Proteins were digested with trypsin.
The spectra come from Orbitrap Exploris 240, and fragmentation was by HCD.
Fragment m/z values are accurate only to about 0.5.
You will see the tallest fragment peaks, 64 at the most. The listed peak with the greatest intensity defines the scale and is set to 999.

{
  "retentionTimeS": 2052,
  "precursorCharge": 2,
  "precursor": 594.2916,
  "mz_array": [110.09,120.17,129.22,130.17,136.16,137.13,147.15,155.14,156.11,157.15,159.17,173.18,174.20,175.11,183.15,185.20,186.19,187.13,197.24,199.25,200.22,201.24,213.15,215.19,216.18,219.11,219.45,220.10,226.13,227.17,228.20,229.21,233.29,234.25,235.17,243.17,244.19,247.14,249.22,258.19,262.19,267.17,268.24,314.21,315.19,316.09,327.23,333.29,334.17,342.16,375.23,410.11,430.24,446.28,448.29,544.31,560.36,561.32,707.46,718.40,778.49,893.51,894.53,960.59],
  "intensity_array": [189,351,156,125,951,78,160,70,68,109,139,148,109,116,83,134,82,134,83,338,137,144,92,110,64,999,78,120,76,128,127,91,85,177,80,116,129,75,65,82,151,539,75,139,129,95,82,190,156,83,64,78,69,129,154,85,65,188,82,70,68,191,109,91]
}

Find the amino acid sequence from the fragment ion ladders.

Precursor m/z 594.2916 at 2+ works out to 1186.569 Da neutral mass.

Series: y; read from: C-terminus; start: water plus a proton (19.018):
y1 147.15: +128.13 = K/Q
y2 234.25: +87.10 = S
y3 333.29: +99.04 = V
y4 446.28: +112.99 = L/I
y5 560.36: +114.08 = N
y6 707.46: +147.10 = F
y7 778.49: +71.03 = A
y8 893.51: +115.02 = D
Subtract the last y ion from the whole peptide (MH+): 294.07 = possibly F + F, or F + M(+15.99), or M + Y, or M(+15.99) + M(+15.99)

Reading, N- to C-terminus: [gap 294.07]DAFNLVS(K/Q) (unresolved stretches are given as masses). L stands for leucine or isoleucine, which have the same mass.

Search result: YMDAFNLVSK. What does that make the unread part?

294.07: YM, 294.104 by calculation
The peptide's calculated mass is 1186.569 Da.

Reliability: 99%
Assigned peaks:
147.15	y1
234.25	y2
333.29	y3
446.28	y4
560.36	y5
707.46	y6
778.49	y7
893.51	y8
410.11	b3
129.22	y1-H2O
267.17	a2
120.17	imm F
894.53	y8 isotope